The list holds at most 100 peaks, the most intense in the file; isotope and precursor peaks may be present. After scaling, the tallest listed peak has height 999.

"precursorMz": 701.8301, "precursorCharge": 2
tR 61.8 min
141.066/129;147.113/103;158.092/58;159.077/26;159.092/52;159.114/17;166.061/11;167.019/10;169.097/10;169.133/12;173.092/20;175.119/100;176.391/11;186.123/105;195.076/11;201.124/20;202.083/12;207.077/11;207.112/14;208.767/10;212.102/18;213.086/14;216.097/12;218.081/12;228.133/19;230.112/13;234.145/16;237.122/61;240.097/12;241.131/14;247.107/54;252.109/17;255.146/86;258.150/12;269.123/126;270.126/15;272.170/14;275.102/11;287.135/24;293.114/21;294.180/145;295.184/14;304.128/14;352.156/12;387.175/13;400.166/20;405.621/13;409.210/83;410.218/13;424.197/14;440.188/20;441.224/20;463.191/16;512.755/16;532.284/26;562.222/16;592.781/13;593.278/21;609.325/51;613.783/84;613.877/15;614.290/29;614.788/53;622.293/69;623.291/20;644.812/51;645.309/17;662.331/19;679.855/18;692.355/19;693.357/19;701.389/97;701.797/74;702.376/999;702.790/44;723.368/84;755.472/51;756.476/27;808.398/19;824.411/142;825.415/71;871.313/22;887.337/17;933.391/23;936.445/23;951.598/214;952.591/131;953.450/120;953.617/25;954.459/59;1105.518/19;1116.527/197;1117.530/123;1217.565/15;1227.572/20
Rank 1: GTQYETNSLDFK
Match probability: 99%
Lower-ranked matches: nothing close
Elemental formula: C61H91N15O23
Monoisotopic mass: 1401.6412 Da
Matched intensity: 37%
Cleavages seen: 9 of 11
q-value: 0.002
Protein match: Cadherin-4 (Cdh4, A0A0G2K728)
Protein positions: 67-78
Observed mass: 1401.646 Da
Matched peaks:
mz,ion
1116.53,y9
294.18,y2
824.41,y7
141.07,b2-H2O
269.12,b3-H2O
1117.53,y9 13C
953.45,y8
147.11,y1
613.78,y10-H2O++
723.37,y6
409.21,y3
825.42,y7 13C
954.46,y8 13C
609.33,y5
614.29,y10-H2O++ 13C
159.08,b2
287.14,b3
936.45,y8-NH3
293.11,YE internal
201.12,SL internal
1227.57,y10-NH3
212.10,TQ-H2O internal
562.22,b5-NH3
270.13,b3-H2O 13C
295.18,y2 13C
230.11,TQ internal
202.08,NS internal
216.10,TN internal
275.10,YE-H2O internal

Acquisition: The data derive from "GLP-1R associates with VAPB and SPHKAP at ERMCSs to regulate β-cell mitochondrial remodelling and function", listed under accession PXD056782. The biological material was derived from Rattus norvegicus. Recorded for this sample: material: beta cell line (insulinoma cells); extract: anti-FLAG co-immunoprecipitate, on-bead tryptic digest. enzyme=trypsin. Acquired on Q Exactive with HCD.